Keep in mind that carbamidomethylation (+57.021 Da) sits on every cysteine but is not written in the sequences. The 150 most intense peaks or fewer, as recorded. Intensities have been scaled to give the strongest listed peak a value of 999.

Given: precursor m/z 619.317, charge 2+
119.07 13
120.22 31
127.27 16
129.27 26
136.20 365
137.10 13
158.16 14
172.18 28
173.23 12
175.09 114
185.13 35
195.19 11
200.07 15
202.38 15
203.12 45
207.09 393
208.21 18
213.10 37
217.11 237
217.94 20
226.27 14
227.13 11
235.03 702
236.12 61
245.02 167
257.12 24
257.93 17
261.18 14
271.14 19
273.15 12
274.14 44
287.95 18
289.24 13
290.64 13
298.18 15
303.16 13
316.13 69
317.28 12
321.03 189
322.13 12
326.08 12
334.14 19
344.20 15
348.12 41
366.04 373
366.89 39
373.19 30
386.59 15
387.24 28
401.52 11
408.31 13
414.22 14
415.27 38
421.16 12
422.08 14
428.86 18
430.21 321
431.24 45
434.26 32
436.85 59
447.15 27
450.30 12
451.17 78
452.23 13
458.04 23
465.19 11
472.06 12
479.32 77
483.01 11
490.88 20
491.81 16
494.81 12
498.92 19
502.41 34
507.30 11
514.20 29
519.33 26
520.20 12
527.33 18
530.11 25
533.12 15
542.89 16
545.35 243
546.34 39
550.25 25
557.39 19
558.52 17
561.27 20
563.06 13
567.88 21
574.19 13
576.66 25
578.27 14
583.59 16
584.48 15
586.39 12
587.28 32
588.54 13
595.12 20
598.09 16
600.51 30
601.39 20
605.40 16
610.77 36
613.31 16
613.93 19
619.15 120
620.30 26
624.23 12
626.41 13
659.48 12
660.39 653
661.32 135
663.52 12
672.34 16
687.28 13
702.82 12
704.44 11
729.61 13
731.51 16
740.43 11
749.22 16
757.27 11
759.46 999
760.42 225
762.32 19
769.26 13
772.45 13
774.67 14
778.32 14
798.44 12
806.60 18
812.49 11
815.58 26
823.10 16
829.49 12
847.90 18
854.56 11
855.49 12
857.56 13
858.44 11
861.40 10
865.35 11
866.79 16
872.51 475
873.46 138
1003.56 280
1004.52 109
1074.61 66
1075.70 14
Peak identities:
m/z 175.09: y1 +R
m/z 274.14: y2 +V
m/z 373.19: y3 +V
m/z 430.21: y4 +G
m/z 545.35: y5 +D
m/z 660.39: y6 +D
m/z 759.46: y7 +V
m/z 872.51: y8 +L
m/z 436.85: y8 2+
m/z 1003.56: y9 +M
m/z 502.41: y9 2+
m/z 1074.61: y10 +A
m/z 235.03: b2 +YA
m/z 366.04: b3 +M
m/z 479.32: b4 +L
m/z 257.12: y2-NH3
m/z 217.11: b2-H2O
m/z 348.12: b3-H2O
m/z 207.09: a2
m/z 451.17: a4
m/z 366.89: b3 13C
m/z 431.24: y4 13C
m/z 546.34: y5 13C
m/z 661.32: y6 13C
m/z 760.42: y7 13C
m/z 873.46: y8 13C
m/z 1004.52: y9 13C
m/z 1075.70: y10 13C
Rank 1: YAMLVDDGVVR 0.99
Modified residues: none | Explained intensity: 67% | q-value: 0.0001

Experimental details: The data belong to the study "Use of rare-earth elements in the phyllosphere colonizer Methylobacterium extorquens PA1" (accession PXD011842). The origin of the sample is Methylorubrum extorquens PA1. The study examines how rare-earth elements such as La3+ regulate methanol dehydrogenases and other proteins in the phyllosphere bacterium Methylobacterium extorquens PA1. Proteomes of bacteria recovered from Arabidopsis thaliana leaves (in planta) were compared with those of bacteria grown on plates, and La3+-regulated proteins were identified in defined media. Conditions of this sample: strain: PA1; material: bacterial cells; setting: in planta (Arabidopsis thaliana phyllosphere). Peptides were generated by digestion with trypsin. For these measurements the instrument was Orbitrap Fusion and fragmentation was done by HCD. Fragment tolerance: 0.5 m/z.